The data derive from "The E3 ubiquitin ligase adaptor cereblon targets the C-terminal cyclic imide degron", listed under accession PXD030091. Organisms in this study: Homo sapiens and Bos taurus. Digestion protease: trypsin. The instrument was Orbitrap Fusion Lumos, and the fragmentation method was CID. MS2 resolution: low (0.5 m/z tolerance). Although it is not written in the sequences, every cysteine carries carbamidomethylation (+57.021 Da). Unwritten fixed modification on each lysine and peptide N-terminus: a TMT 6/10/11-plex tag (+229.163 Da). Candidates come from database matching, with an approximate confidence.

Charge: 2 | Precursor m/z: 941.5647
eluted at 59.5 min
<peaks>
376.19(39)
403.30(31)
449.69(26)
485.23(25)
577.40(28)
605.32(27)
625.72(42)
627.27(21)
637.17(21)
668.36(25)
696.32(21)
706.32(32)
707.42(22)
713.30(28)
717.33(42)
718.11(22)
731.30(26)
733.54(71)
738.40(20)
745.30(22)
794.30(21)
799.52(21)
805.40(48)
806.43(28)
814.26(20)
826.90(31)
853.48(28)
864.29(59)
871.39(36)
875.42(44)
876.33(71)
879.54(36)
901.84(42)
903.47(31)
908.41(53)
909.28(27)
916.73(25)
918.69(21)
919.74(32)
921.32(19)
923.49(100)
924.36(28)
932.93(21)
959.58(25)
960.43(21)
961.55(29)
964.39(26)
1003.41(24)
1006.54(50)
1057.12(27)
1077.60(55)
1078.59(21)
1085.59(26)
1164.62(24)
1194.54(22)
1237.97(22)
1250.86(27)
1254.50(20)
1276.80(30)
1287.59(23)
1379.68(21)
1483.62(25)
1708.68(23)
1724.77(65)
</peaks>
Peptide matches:
1) YLAEVASGEKK (prob. 0.99)
Mods: only the fixed ones
Molecular formula: C77[13C]12H147N16[15N]3O24
Precursor mass error: -1.7 ppm
Cleavages seen: 6 of 10
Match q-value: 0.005
Precursor neutral mass: 1881.115 Da
Order taken from the database: Y1-A3, S7-E9
Ion assignments: b6 (876.33) | y2 (733.54) | y6 (1077.60) | y5 (1006.54) | b5 (805.40) | y1 (376.19) | b4 (706.32) | b5 13C (806.43) | b3 (577.40) | y6 13C (1078.59)